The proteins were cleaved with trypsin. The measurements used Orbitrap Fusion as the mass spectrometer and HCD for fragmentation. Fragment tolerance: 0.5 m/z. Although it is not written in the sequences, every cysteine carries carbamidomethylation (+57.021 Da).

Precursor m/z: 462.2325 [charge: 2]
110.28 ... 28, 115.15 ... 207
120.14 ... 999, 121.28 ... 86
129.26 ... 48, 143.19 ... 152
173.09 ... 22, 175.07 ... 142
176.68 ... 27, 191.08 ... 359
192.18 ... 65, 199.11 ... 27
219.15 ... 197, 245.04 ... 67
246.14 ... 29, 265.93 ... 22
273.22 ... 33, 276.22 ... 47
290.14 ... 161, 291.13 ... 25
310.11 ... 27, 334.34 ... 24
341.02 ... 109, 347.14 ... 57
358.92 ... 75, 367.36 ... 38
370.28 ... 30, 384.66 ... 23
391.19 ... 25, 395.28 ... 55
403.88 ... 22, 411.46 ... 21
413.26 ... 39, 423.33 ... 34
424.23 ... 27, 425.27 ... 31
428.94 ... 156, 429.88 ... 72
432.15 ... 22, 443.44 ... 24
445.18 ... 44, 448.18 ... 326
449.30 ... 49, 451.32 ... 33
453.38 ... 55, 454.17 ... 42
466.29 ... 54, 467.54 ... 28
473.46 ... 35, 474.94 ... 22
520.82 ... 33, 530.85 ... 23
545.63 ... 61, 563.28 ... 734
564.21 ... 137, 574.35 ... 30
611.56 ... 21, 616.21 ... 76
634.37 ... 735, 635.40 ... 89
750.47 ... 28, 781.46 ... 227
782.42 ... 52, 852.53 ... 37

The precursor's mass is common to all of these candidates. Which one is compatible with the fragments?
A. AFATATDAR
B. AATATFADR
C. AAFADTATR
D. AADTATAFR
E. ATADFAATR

C, i.e. AAFADTATR.

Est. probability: 99%
Annotated peaks:
115.15: a2
120.14: immonium F
143.19: b2
175.07: y1
276.22: y2
290.14: b3
347.14: y3
448.18: y4
449.30: y4+i
563.28: y5
564.21: y5+i
616.21: y6-H2O
634.37: y6
635.40: y6+i
781.46: y7
782.42: y7+i
852.53: y8